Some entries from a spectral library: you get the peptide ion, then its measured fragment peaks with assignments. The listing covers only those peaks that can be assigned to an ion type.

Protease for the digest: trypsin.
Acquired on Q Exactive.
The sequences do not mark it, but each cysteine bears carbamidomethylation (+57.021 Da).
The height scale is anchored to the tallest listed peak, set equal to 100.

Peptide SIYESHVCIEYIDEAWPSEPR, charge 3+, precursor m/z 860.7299
201.123 : 29 <b2>
229.119 : 7 <int ID>
245.077 : 15 <int DE>
255.145 : 6 <y2-NH3>
272.172 : 52 <y2>
316.114 : 6 <int DEA>
488.246 : 7 <y4>
566.228 : 4 <int CIEY>
585.300 : 100 <y5>
771.380 : 30 <y6>
842.415 : 17 <y7>
971.455 : 4 <y8>
976.419 : 5 <b8>
1086.484 : 16 <y9>
1089.501 : 5 <b9>
1218.547 : 30 <b10>
1381.608 : 5 <b11>
1382.609 : 6 <b11 iso1>
Assignment confidence: firm

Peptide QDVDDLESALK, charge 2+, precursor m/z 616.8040
86.097 : 100 <imm. L/I>
101.072 : 37 <a1>
102.056 : 10 <imm. E>
129.102 : 57 <y1-H2O>
130.087 : 40 <y1-NH3>
131.082 : 3 <int SA-CO>
147.113 : 80 <y1>
159.077 : 3 <int SA>
187.108 : 14 <int DV-CO>
201.123 : 14 <int DL-CO>
215.103 : 11 <int DV>
216.098 : 19 <a2>
226.082 : 39 <b2-H2O>
227.066 : 26 <b2-NH3>
229.119 : 4 <int DL>
242.186 : 9 <y2-H2O>
243.134 : 9 <int LE>
244.093 : 49 <b2>
260.197 : 34 <y2>
288.119 : 4 <int ESA>
325.151 : 14 <b3-H2O>
326.134 : 31 <b3-NH3>
330.129 : 18 <int DVD>
331.234 : 19 <y3>
343.161 : 12 <b3>
344.145 : 5 <int DDL>
358.161 : 4 <int DLE>
418.266 : 56 <y4>
440.178 : 11 <b4-H2O>
441.162 : 14 <b4-NH3>
473.188 : 3 <int DDLE>
529.299 : 11 <y5-H2O>
547.309 : 34 <y5>
555.205 : 26 <b5-H2O>
556.187 : 18 <b5-NH3>
660.393 : 33 <y6>
668.289 : 5 <b6-H2O>
775.421 : 44 <y7>
797.331 : 12 <b7-H2O>
872.436 : 10 <y8-H2O>
884.364 : 5 <b8-H2O>
890.447 : 78 <y8>
955.398 : 13 <b9-H2O>
989.517 : 23 <y9>
1068.487 : 4 <b10-H2O>
1104.538 : 5 <y10>
Assignment confidence: firm

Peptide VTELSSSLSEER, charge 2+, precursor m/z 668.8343
173.129 : 37 <a2>
175.119 : 24 <y1>
183.113 : 95 <b2-H2O>
201.123 : 75 <b2>
304.162 : 24 <y2>
312.155 : 100 <b3-H2O>
633.319 : 23 <y5>
720.351 : 24 <y6>
807.384 : 25 <y7>
894.417 : 82 <y8>
1007.495 : 30 <y9>
1136.540 : 27 <y10>
Assignment confidence: firm